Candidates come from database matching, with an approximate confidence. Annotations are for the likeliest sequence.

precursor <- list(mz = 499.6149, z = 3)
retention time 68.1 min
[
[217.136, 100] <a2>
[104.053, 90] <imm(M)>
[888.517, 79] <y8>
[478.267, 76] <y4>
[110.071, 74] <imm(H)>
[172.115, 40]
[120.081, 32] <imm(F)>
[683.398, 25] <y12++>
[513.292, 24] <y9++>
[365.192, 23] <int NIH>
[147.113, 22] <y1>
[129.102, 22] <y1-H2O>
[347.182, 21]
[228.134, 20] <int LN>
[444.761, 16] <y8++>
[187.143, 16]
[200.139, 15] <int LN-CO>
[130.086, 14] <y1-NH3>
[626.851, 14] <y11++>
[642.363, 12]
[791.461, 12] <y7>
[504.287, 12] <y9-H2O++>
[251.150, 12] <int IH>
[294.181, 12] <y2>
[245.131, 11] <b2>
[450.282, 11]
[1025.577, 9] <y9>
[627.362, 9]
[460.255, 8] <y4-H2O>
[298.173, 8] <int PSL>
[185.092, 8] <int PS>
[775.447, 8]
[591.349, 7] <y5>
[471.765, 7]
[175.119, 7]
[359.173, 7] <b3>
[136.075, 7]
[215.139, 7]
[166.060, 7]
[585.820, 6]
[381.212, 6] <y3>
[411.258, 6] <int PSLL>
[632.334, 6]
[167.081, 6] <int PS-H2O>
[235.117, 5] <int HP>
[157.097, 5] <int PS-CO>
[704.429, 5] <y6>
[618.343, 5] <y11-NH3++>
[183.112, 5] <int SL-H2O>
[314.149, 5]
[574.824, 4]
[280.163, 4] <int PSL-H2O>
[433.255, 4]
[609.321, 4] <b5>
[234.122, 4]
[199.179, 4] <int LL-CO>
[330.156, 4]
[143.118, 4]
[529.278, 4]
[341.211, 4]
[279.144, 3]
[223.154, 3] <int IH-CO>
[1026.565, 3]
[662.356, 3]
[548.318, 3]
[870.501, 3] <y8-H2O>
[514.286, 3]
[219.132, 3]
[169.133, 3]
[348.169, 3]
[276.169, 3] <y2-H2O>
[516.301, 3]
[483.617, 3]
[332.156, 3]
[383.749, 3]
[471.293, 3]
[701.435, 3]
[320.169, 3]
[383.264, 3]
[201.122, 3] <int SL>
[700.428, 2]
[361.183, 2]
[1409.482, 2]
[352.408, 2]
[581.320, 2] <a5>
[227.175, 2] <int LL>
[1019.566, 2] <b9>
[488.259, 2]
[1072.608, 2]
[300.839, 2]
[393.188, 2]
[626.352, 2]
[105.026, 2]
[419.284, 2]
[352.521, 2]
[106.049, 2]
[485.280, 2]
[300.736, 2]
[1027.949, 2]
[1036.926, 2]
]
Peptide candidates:
1. MLNIHPSLLPSFK (0.99)
Mods: none
Error: +0.5 ppm
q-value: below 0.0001
Protein match: Trifunctional purine biosynthetic protein adenosine-3 (GART, P22102)
Organism: Homo sapiens
Order not fixed by the main ion series: none

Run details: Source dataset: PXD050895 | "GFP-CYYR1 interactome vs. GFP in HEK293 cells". The sample was prepared from Homo sapiens. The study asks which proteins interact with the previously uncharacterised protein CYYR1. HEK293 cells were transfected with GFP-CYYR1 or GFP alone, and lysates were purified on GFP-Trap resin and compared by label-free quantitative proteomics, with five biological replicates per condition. Sample details: strain: HEK293; material: cell lysate; extract: GFP-Trap affinity pull-down. Protease used: trypsin. Spectra from Q Exactive HF-X, fragmentation method HCD.